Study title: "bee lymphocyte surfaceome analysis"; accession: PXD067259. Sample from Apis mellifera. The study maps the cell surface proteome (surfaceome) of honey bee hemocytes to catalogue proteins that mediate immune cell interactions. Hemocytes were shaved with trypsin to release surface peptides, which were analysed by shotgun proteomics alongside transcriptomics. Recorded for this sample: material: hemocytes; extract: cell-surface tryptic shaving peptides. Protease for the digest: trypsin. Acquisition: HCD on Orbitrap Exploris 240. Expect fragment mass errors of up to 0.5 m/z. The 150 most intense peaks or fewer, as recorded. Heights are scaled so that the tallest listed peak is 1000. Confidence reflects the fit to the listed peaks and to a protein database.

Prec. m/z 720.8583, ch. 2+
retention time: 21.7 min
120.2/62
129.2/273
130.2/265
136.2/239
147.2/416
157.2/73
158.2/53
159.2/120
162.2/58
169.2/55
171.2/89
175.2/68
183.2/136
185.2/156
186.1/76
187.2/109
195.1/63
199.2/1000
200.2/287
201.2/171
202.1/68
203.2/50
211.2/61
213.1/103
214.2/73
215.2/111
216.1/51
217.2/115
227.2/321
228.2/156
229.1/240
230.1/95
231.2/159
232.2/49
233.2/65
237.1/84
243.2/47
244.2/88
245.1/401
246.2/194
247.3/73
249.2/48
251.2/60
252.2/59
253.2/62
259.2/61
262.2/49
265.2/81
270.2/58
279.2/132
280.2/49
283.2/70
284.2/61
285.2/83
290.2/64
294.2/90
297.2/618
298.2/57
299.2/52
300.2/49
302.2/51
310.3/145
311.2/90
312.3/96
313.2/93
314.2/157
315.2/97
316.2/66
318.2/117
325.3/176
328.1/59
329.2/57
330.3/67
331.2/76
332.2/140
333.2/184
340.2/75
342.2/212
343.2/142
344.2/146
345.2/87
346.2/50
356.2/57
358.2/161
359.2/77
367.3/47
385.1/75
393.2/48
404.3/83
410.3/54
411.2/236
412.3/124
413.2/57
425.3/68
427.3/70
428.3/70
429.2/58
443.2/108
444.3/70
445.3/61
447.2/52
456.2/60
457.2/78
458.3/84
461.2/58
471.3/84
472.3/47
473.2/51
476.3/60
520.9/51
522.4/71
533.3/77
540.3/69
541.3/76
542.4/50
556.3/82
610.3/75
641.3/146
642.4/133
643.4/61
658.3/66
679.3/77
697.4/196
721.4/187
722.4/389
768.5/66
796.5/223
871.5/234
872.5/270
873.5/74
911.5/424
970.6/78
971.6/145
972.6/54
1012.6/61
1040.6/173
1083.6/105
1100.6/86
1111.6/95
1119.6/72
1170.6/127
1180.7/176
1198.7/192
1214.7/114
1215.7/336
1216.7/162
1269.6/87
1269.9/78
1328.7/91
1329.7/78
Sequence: ILDEVTETETYK
Confidence: very high, 99%
PTMs: none
Calculated mass: 1439.7032 Da
Mass error: -0.8 ppm
Explained intensity: 22%
Cleavages seen: 9 of 11
Organism: Apis mellifera
Order not fixed by the main ion series: T6-E7
Peak annotations:
* 147.2 = y1 +K
* 310.3 = y2 +Y
* 411.2 = y3 +T
* 540.3 = y4 +E
* 641.3 = y5 +T
* 871.5 = y7 +TE
* 1214.7 = y10 +DEV
* 227.2 = b2 +IL
* 342.2 = b3 +D
* 471.3 = b4 +E
* 129.2 = y1-H2O
* 393.2 = y3-H2O
* 522.4 = y4-H2O
* 1012.6 = b9-H2O
* 199.2 = a2
* 314.2 = a3
* 443.2 = a4
* 136.2 = imm Y